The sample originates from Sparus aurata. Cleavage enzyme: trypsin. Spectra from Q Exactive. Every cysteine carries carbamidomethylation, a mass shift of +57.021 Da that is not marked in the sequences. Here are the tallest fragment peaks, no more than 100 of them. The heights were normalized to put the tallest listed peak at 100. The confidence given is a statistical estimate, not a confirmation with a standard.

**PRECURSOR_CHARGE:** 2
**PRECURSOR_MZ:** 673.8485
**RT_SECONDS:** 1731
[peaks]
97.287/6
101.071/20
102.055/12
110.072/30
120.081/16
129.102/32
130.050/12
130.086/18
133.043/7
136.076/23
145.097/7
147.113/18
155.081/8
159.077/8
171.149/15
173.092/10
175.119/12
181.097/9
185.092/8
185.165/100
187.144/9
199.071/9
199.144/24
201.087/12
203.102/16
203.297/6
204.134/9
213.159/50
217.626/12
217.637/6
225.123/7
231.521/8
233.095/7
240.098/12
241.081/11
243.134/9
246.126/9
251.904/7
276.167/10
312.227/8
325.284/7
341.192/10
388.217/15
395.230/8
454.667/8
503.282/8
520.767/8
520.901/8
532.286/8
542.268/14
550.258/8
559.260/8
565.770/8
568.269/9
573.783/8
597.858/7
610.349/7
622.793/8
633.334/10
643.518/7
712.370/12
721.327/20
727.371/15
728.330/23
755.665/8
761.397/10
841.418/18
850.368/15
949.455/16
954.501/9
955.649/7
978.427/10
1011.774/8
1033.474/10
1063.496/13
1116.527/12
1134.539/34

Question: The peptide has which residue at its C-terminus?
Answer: K (lysine).

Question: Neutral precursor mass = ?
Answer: Using (m/z − 1.00728) × 2, the mass is 1345.682 Da.

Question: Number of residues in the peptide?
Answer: Number of residues: 12.

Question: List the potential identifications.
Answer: IVANGMQTHTFK 0.99

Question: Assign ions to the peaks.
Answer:
mz,ion
101.071,imm(Q)
110.072,imm(H)
120.081,imm(F)
129.102,y1-H2O
130.086,y1-NH3
147.113,y1
185.165,a2
213.159,b2
395.230,y3
532.286,y4
559.260,y10-NH3(2+)
633.334,y5
761.397,y6
949.455,y8
1063.496,y9
1116.527,y10-H2O
1134.539,y10

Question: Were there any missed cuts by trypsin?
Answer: Count: 0.

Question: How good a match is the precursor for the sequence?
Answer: The expected m/z is 673.8479, making the error +0.9 ppm.

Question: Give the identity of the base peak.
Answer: m/z 185.165 = a2; the first 2 residues (IV), charge 1+, minus CO.